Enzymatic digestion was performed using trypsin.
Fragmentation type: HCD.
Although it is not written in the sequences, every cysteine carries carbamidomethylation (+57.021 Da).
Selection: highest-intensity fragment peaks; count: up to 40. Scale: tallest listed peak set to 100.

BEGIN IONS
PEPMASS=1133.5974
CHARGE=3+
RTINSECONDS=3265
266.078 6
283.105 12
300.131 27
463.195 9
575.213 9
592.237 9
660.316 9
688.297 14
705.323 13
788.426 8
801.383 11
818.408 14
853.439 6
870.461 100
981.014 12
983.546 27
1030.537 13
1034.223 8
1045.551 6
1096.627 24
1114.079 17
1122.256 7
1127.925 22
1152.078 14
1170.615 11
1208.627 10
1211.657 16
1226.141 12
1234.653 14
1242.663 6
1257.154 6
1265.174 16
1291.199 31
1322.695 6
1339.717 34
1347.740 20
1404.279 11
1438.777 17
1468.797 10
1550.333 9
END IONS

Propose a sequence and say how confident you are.
1. NGQYELIIQLHEKEQHVQDIIPINSHFR [confident]

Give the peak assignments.
b3-17 (283.105) | b3 (300.131) | b4 (463.195) | b5-17 (575.213) | b5 (592.237) | y5 (660.316) | b6-17 (688.297) | b6 (705.323) | y13^2 (788.426) | b7-17 (801.383) | b7 (818.408) | y7-17 (853.439) | y7 (870.461) | b16^2 (981.014) | y8 (983.546) | b17^2 (1030.537) | y17^2 (1045.551) | y9 (1096.627) | y18^2 (1114.079) | precursor-17^3 (1127.925) | b19^2 (1152.078) | y19^2 (1170.615) | b20^2 (1208.627) | y10 (1211.657) | y20-17^2 (1226.141) | y20^2 (1234.653) | b21^2 (1265.174) | y21^2 (1291.199) | y11-17 (1322.695) | y11 (1339.717) | y22^2 (1347.740) | y23^2 (1404.279) | y12 (1438.777) | y24^2 (1468.797) | y25^2 (1550.333)

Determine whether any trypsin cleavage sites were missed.
The number of missed sites is 1: after K13.

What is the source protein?
Inositol polyphosphate 5-phosphatase OCRL (OCRL, Q01968), residues 36 to 63.

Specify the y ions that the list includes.
y5, y7, y8, y9, y10, y11, y12, y13, y17, y18, y19, y20, y21, y22, y23, y24 and y25.